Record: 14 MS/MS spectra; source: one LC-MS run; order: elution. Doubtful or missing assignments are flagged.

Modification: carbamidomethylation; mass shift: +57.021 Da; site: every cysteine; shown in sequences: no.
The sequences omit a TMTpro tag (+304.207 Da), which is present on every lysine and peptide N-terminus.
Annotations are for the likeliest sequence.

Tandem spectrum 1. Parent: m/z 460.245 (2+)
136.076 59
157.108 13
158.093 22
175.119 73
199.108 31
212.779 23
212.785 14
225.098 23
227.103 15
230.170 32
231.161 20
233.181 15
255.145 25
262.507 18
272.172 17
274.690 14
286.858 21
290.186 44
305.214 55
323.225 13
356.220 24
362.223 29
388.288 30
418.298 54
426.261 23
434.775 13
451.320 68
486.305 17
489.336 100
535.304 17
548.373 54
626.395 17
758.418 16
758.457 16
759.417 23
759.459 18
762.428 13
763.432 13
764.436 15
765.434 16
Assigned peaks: none
Top candidate: unassigned

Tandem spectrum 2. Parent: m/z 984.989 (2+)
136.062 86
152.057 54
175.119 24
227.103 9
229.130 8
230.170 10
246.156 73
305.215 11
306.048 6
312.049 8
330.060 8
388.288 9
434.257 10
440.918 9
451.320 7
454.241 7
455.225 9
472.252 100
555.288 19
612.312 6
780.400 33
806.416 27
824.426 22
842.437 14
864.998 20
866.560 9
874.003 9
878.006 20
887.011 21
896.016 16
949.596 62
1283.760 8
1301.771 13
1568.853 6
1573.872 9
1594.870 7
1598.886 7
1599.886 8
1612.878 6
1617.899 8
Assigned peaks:
472.252 y4
246.156 y2
949.596 b3-H3PO4
175.119 y1
824.426 y8-H3PO4
555.288 y5-H3PO4
305.215 intact tag
434.257 b1
866.560 b2
227.103 internal PE
455.225 y4-NH3
229.130 y2-NH3
454.241 y4-H2O
Top candidate: EKT[Phospho]PATT[Phospho]PEAR
Estimated probability: 98%
Alternatives: -
Calculated mass: 1967.9616 Da | Share of listed intensity explained: 45% | From protein: THO complex subunit 2 (Thoc2, B1AZI6)

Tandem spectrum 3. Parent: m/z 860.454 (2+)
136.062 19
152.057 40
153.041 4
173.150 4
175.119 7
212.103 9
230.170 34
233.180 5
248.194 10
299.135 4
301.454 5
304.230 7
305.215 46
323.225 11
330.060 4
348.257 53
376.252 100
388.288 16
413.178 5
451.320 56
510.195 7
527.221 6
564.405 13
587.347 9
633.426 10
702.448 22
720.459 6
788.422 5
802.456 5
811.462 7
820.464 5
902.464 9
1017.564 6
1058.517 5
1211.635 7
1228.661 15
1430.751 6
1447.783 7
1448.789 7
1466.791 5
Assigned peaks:
376.252 b1
451.320 y1
348.257 a1
305.215 intact tag
564.405 y2
633.426 y3-H3PO4
212.103 internal PN
587.347 b3
902.464 b6
811.462 precursor-H3PO4^2+
720.459 y4-H3PO4
527.221 internal PNSNN
413.178 internal PNSN
1058.517 b8-H3PO4
788.422 b5
299.135 internal PNS
Top candidate: APNSNNSS[Phospho]IK
Estimated probability: 80%
Alternatives: APNSNNS[Phospho]SIK (10%)
The fragments leave the site open.
From protein: Mitochondrial inner membrane protein OXA1L (Oxa1l, Q8BGA9)

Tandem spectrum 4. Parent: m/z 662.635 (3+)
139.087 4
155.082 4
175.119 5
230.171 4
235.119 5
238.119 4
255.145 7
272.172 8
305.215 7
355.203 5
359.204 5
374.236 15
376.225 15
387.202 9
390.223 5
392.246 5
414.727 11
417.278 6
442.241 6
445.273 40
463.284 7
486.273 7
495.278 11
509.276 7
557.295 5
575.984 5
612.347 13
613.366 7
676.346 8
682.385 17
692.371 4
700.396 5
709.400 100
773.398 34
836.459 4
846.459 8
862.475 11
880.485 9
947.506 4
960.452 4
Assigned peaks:
709.400 y7-CH4SO
445.273 b2-H2O
773.398 y7
612.347 y6-CH4SO
387.202 y7^2+
272.172 y2
846.459 y8-CH4SO
676.346 y6
463.284 b2
255.145 y2-NH3
613.366 b4-H2O
305.215 intact tag
442.241 y4-CH4SO
700.396 b5-H3PO4
175.119 y1
359.204 y3
355.203 y7-CH4SO^2+
392.246 b1
Top candidate: SAPAS[Phospho]PT[Phospho]HPGLM[Oxidation]SPR
Estimated probability: 90%
Alternatives: S[Phospho]APASPT[Phospho]HPGLM[Oxidation]SPR (5%)
The fragments leave the site open.
Calculated mass: 1984.8804 Da | Share of listed intensity explained: 64% | From protein: Forkhead box protein K1 (Foxk1, P42128)

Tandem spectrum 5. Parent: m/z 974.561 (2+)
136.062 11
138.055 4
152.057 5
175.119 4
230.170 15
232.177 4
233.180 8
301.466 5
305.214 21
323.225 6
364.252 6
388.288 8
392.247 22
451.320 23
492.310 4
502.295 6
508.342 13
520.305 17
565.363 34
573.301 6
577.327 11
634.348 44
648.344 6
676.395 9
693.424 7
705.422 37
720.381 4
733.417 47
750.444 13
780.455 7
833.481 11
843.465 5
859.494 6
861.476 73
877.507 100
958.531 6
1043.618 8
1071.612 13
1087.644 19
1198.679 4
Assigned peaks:
877.507 y6
861.476 b6
733.417 b5
634.348 b4
705.422 a5
565.363 y3
451.320 y1
392.247 b1
305.214 intact tag
1087.644 y8
520.305 b2
1071.612 b8
508.342 y2
833.481 a6
577.327 b3
676.395 y4-NH3
1043.618 a8
693.424 y4
780.455 y5
364.252 a1
958.531 b7
859.494 y6-H2O
502.295 b2-H2O
843.465 b6-H2O
492.310 a2
1198.679 y9-NH3
Top candidate: SQGGVQPIPSQGGK
Estimated probability: 99%
Alternatives: -
Calculated mass: 1947.1035 Da | Share of listed intensity explained: 85% | From protein: Constitutive coactivator of PPAR-gamma-like protein 1 (FAM120A, Q6A0A9)

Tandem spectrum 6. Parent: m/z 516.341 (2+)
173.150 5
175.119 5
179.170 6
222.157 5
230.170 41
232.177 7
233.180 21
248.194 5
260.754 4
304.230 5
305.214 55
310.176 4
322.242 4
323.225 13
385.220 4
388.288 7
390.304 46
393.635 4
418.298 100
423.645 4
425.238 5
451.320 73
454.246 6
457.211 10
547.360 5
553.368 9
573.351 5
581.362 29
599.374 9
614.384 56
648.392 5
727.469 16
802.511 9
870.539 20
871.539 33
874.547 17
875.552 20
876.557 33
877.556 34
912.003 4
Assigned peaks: none
Top candidate: none found

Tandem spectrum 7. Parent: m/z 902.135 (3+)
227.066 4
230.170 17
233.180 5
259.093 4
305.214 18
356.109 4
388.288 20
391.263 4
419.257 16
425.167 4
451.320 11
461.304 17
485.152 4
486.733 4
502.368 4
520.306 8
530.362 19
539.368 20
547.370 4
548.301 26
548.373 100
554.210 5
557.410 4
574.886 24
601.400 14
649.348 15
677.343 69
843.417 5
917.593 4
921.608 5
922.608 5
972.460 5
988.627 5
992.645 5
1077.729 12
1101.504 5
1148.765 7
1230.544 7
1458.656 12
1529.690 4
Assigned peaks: none
Top candidate: none found

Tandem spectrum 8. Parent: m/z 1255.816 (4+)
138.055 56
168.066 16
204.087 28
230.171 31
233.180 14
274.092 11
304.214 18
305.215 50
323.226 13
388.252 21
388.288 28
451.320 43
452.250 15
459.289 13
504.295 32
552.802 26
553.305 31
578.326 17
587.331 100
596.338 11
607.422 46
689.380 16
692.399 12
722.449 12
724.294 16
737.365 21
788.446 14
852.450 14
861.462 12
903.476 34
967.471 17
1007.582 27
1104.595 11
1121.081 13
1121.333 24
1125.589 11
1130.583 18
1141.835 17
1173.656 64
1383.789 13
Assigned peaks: none
Top candidate: no peptide assigned

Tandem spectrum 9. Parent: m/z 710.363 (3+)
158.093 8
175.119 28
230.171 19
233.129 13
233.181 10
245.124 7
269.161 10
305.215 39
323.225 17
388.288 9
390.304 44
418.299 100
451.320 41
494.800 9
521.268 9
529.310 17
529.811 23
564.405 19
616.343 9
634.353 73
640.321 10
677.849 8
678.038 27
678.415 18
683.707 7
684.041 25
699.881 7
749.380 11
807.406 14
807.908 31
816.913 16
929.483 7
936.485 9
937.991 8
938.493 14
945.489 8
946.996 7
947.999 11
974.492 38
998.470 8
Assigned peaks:
418.299 b1
634.353 y6
390.304 a1
305.215 intact tag
974.492 y9
175.119 y1
678.415 b3
529.310 b7-H3PO4^2+
807.406 y15-H3PO4^2+
749.380 y7
494.800 b6^2+
616.343 y6-H2O
521.268 y5
158.093 y1-NH3
245.124 y2-NH3
Top candidate: IPYPGRS[Phospho]PQDLASTSR
Estimated probability: 99%
Alternatives: -
Calculated mass: 2128.0639 Da | Share of listed intensity explained: 54% | From protein: Chromobox protein homolog 8 (Cbx8, Q9QXV1)

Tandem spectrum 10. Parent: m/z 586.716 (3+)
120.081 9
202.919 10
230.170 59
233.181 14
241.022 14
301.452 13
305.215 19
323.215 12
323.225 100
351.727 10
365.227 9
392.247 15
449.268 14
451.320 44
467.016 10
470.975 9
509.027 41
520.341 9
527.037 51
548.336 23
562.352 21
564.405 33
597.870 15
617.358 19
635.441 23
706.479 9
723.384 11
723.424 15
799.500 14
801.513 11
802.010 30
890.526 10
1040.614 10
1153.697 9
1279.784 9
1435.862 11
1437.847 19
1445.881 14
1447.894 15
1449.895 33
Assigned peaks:
451.320 y1
564.405 y2
635.441 y3
562.352 b3
305.215 intact tag
597.870 b6^2+
392.247 b1
449.268 b2
Top candidate: SGLEKAIK
Estimated probability: 90%
Alternatives: -
Calculated mass: 1757.1233 Da | Share of listed intensity explained: 23% | From protein: Activating signal cointegrator 1 (Trip4, Q9QXN3)

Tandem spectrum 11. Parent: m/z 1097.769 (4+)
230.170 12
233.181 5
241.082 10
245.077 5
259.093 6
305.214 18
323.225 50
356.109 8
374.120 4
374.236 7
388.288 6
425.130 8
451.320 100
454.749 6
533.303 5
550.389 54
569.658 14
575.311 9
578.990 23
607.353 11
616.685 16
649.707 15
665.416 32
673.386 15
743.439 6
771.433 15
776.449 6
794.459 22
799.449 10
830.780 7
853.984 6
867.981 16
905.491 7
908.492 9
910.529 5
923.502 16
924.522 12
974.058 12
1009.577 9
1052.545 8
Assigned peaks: none
Top candidate: no confident match

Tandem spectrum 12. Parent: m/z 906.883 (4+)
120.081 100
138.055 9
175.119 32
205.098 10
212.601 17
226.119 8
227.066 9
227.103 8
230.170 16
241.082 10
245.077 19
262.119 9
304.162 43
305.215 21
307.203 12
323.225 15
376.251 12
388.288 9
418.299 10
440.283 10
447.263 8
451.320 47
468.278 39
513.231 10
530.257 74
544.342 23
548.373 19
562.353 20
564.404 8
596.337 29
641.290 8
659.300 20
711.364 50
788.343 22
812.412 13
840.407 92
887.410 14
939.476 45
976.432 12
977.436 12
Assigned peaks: none
Top candidate: not identified

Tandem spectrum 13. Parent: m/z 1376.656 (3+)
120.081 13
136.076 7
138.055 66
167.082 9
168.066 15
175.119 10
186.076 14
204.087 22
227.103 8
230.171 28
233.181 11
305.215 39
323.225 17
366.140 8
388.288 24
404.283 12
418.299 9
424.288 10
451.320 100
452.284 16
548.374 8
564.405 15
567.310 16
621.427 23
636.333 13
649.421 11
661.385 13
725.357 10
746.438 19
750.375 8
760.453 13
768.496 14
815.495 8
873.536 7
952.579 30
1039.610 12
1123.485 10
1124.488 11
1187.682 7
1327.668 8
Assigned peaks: none
Top candidate: none found

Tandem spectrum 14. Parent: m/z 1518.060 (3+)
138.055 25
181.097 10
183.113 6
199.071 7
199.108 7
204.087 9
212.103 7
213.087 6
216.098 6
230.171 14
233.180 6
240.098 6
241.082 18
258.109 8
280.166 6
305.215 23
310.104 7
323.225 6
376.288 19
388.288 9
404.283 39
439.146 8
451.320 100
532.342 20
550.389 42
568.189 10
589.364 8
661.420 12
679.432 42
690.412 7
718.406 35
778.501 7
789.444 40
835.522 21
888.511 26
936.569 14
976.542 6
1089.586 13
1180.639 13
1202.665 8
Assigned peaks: none
Top candidate: no confident match

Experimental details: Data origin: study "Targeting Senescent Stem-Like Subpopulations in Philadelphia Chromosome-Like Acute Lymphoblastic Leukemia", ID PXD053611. The sample originates from Mus musculus. The study looks for mechanisms of therapeutic escape in CRLF2-rearranged Ph-like acute lymphoblastic leukemia patient-derived xenografts treated in vivo with the JAK inhibitor ruxolitinib. Leukemia cells harvested at five treatment timepoints from two xenograft models were combined in one TMT16 phosphoproteomics pool. The pool was fractionated, and each run is one fraction. Conditions of this sample: run type: fraction series; material: leukemia cells from xenograft; health: CRLF2-rearranged Ph-like B-cell acute lymphoblastic leukemia; treatment: ruxolitinib in vivo; extract: TiO2 phosphopeptide enrichment; mixed channels: ruxolitinib 0, 3, 7, 28, 56 days in two xenograft models; fraction: 13. Enzyme: trypsin. Acquisition: HCD on Q Exactive HF.